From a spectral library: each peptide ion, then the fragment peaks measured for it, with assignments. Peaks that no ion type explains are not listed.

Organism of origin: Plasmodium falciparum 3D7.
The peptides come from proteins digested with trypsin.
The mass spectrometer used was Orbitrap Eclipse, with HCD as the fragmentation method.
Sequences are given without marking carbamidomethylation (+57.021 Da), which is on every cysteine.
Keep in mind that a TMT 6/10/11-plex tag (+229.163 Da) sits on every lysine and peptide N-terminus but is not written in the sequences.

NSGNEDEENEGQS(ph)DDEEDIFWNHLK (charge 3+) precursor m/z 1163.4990
110.0715 25 imm H
120.0809 11 imm F
159.0919 15 imm W
217.0821 6 internal ED-CO
223.1555 8 internal HL-CO
226.0824 6 internal NE-H2O
227.0665 6 internal ED-H2O
230.1705 85 whole tag
244.0931 7 internal NE
245.0771 16 internal ED
251.1505 7 internal HL
252.1094 15 internal NH
313.7135 8 y3^2+
316.2187 9 a1
334.1554 6 internal FW
344.2137 33 b1
356.1095 11 internal EDE-H2O
365.1938 5 internal NHL
374.1202 7 internal EDE
376.2764 100 y1
403.2511 10 a2
431.2458 16 b2
438.1892 8 internal WNH
488.2675 15 b3
489.3607 81 y2
574.3159 10 a4
602.3107 29 b4
626.4197 42 y3
703.3585 13 a5
723.4368 8 y4-NH3
731.3533 25 b5
740.4628 27 y4
828.3695 7 b6-H2O
829.3553 12 b6-NH3
846.3804 72 b6
909.5178 5 y5-NH3
926.5422 16 y5
947.4280 11 a7
975.4226 29 b7
1073.6104 11 y6
1076.4702 12 a8
1087.4462 6 b8-NH3
1104.4655 24 b8
1201.4850 6 b9-NH3
1218.5083 16 b9
1319.5559 6 a10
1347.5507 11 b10
Match probability: 0.99

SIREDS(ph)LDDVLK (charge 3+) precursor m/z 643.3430
230.1700 83 whole tag
293.6972 15 b3^2+
317.2022 19 b1
358.2184 8 b4^2+
376.2756 89 y1
406.7268 7 b5-H2O^2+
415.7320 100 b5^2+
430.2861 17 b2
450.2428 56 b6-H3PO4^2+
489.3596 88 y2
506.7853 6 b7-H3PO4^2+
507.2865 8 b7-H3PO4^2+ 13C
564.2984 36 b8-H3PO4^2+
564.7996 38 b8-H3PO4^2+ 13C
569.3605 19 b3-NH3
588.4282 53 y3
610.6836 52 precursor-H3PO4^3+
621.8116 68 b9-H3PO4^2+
622.3129 73 b9-H3PO4^2+ 13C
698.4031 12 b4-NH3
703.4549 38 y4
813.4304 13 b5-NH3
818.4811 19 y5
830.4560 15 b5
931.5644 7 y6
1000.5863 17 y7-H3PO4
1242.6146 18 b9-H3PO4
1243.6173 20 b9-H3PO4 13C
Match probability: 0.99

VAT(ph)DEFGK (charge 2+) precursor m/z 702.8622
230.1700 100 whole tag
301.2437 21 a1
329.2386 24 b1
372.2809 4 a2
376.2757 16 y1
400.2757 11 b2
433.2972 13 y2
483.3129 12 b3-H3PO4
580.3655 9 y3
598.3397 15 b4-H3PO4
691.3972 5 y4-H2O
709.4080 10 y4
727.3819 4 b5-H3PO4
824.4345 5 y5
907.4725 3 y6-H3PO4
978.5087 6 y7-H3PO4
Match probability: 0.99

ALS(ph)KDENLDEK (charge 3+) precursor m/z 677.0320
230.1701 100 whole tag
273.2124 12 a1
301.2073 20 b1
376.2757 30 y1
386.2967 4 a2
414.2914 8 b2
478.3025 22 b5-H3PO4^2+
483.3129 7 b3-H3PO4
487.3077 17 y2-H2O
505.3182 37 y2
542.8237 4 b6-H3PO4^2+
599.8450 8 b7-H3PO4^2+
620.3450 11 y3
644.3733 65 precursor-H3PO4^3+
713.9003 14 b9-H3PO4^2+
724.9026 4 y8^2+
733.4289 6 y4
759.4137 5 y9-H3PO4^2+
778.4210 5 b10-H3PO4^2+
815.9549 5 y10-H3PO4^2+
830.4468 3 y5-NH3
847.4714 6 y5
958.5032 5 y6-H2O
976.5128 10 y6
1091.5403 4 y7
Match probability: 0.99

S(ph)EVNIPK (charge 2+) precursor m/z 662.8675
230.1699 100 whole tag
376.2754 20 y1
397.1682 6 b1
428.2341 12 b2-H3PO4
473.3281 81 y2
527.3024 3 b3-H3PO4
586.4124 5 y3
597.2837 4 a3
641.3449 15 b4-H3PO4
700.4545 4 y4
739.3212 6 b4
754.4288 8 b5-H3PO4
Match probability: 0.99